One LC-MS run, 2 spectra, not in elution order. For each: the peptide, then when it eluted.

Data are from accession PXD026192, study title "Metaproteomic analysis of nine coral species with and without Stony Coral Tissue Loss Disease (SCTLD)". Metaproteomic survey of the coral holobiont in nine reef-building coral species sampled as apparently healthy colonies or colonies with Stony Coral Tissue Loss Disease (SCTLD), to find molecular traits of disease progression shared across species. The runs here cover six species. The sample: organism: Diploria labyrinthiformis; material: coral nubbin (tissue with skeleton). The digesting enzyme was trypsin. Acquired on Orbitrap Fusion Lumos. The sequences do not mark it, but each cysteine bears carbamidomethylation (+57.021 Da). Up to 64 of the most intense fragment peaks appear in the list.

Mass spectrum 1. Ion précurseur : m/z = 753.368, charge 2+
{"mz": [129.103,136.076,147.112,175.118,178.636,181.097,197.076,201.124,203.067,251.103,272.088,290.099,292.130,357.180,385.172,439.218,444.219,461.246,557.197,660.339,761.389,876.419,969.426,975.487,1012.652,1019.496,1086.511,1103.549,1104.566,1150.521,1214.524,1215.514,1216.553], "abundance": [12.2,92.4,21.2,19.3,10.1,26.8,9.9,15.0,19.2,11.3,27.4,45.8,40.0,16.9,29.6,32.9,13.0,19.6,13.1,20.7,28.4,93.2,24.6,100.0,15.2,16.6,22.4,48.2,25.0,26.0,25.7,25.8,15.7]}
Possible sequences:
#1 SDSLQVN[Deamidated]TAQSQAR	0.99
Labelled peaks: 175.118 -> y1; 201.124 -> internal SL; 203.067 -> b2; 272.088 -> b3-H2O; 290.099 -> b3; 385.172 -> b4-H2O; 444.219 -> y4-NH3; 461.246 -> y4; 660.339 -> y6; 761.389 -> y7; 876.419 -> y8; 975.487 -> y9; 1086.511 -> y10-NH3; 1103.549 -> y10
Eluted at 32.4 min

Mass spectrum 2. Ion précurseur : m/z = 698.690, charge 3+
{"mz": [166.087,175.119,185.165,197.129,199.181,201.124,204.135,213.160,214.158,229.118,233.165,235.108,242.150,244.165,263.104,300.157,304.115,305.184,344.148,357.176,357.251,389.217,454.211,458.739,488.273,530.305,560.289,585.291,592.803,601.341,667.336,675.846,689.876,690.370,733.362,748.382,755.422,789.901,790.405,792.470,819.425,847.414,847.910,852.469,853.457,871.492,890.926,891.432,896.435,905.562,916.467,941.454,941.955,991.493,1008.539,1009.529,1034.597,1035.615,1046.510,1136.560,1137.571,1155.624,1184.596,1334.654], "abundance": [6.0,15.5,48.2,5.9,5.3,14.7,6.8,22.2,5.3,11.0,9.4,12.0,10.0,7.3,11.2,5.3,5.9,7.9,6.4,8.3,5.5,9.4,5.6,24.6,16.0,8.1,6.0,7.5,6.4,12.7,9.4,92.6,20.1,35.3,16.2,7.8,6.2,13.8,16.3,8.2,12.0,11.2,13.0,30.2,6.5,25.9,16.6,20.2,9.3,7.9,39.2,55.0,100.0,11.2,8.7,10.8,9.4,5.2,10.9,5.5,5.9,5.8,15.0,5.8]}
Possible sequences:
#1 LVTSDIDPYDRPFLTGER	0.99
Labelled peaks: 175.119 -> y1; 185.165 -> a2; 213.160 -> b2; 304.115 -> internal TSD; 344.148 -> internal DID; 488.273 -> y8^2; 667.336 -> y11-NH3^2; 675.846 -> y11^2; 733.362 -> y12^2; 789.901 -> y13^2; 790.405 -> y13^2 13C; 847.414 -> y14^2; 847.910 -> y14^2 13C; 890.926 -> y15^2; 891.432 -> y15^2 13C; 941.454 -> y16^2; 941.955 -> y16^2 13C
Eluted at 64.9 min